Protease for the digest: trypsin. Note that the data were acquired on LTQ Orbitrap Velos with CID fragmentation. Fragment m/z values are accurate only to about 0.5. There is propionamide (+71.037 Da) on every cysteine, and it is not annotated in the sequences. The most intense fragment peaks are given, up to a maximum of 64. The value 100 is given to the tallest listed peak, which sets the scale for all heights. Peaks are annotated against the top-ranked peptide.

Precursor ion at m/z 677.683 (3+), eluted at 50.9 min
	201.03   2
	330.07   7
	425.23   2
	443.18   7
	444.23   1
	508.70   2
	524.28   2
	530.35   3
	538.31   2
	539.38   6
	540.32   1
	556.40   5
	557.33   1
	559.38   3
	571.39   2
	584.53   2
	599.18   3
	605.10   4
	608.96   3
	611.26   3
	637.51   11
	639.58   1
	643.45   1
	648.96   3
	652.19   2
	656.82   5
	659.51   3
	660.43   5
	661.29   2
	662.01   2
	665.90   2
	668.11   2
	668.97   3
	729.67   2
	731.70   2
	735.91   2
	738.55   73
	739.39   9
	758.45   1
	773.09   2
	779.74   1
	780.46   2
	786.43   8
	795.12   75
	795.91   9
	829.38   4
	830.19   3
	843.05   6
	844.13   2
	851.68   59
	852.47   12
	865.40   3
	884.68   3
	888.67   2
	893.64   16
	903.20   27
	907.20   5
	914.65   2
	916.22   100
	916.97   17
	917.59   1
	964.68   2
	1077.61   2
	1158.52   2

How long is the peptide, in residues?
Number of residues: 19.

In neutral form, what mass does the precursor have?
2030.027 Da = 3 × (m/z − 1.00728).

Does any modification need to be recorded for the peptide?
No, nothing to report.

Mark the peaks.
| m/z | ion |
|---|---|
| 916.22 | y(17)++ |
| 795.12 | y(15)++ |
| 738.55 | y(14)++ |
| 851.68 | y(16)++ |
| 637.51 | y(12)++ |
| 443.18 | b(4) |
| 330.07 | b(3) |
| 556.40 | b(5) |
| 608.96 | y(11)++ |
| 559.38 | y(10)++ |
| 538.31 | b(5)-H2O |
| 201.03 | b(2) |
| 557.33 | b(5) 13C |
| 444.23 | b(4) 13C |

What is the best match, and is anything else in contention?
SLELIDSGVTGAINDDQKR - 99%

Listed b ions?
b2, b3, b4 and b5.

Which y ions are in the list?
y10, y11, y12, y14, y15, y16 and y17.

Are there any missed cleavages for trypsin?
The missed-cleavage count is 1, with no cut after K18.

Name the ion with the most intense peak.
m/z 916.22, ion y(17)++, the last 17 residues (ELIDSGVTGAINDDQKR), charge 2+.